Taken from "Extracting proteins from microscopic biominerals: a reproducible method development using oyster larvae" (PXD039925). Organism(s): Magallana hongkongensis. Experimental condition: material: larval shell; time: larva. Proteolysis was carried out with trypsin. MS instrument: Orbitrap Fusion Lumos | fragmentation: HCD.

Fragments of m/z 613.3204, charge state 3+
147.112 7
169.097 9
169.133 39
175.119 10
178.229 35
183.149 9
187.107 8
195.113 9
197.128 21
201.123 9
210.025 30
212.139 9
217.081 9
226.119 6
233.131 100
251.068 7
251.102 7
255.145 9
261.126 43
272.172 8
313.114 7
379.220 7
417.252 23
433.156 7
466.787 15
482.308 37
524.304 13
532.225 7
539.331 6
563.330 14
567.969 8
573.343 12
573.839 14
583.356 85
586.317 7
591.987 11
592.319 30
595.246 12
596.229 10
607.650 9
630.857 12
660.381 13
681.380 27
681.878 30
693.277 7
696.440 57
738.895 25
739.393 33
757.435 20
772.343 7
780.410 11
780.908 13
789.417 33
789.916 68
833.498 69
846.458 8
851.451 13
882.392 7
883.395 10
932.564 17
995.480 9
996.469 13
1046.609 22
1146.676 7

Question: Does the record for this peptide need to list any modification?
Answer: Yes, this peptide carries oxidation on M1 and deamidation on N4.

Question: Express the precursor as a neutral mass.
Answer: 1836.939 Da, from (m/z − 1.00728) × 3.

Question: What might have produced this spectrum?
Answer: M(ox)LTN(deam)TDVNVHITPLPR (confidence 98%)

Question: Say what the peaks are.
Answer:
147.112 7 none
169.097 9 none
169.133 39 none
175.119 10 y(1)
178.229 35 none
183.149 9 none
187.107 8 none
195.113 9 none
197.128 21 b(2)-CH4SO
201.123 9 none
210.025 30 none
212.139 9 none
217.081 9 internal TN(deam)
226.119 6 none
233.131 100 a(2)
251.068 7 none
251.102 7 none
255.145 9 y(2)-NH3
261.126 43 b(2)
272.172 8 y(2)
313.114 7 none
379.220 7 none
417.252 23 y(7)++
433.156 7 internal TN(deam)TD
466.787 15 y(8)++
482.308 37 y(4)
524.304 13 none
532.225 7 none
539.331 6 none
563.330 14 none
567.969 8 none
573.343 12 y(10)++
573.839 14 y(10)++ iso1
583.356 85 y(5)
586.317 7 none
591.987 11 prec-CH4SO+++
592.319 30 none
595.246 12 none
596.229 10 none
607.650 9 prec-NH3+++
630.857 12 y(11)++
660.381 13 none
681.380 27 y(12)++
681.878 30 y(12)++ iso1
693.277 7 b(6)
696.440 57 y(6)
738.895 25 y(13)++
739.393 33 y(13)++ iso1
757.435 20 none
772.343 7 none
780.410 11 y(14)-H2O++
780.908 13 y(14)-NH3++
789.417 33 y(14)++
789.916 68 none
833.498 69 y(7)
846.458 8 none
851.451 13 none
882.392 7 none
883.395 10 none
932.564 17 y(8)
995.480 9 none
996.469 13 none
1046.609 22 y(9)
1146.676 7 none

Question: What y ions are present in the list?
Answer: y1, y2, y4, y5, y6, y7, y8, y9, y10, y11, y12, y13 and y14.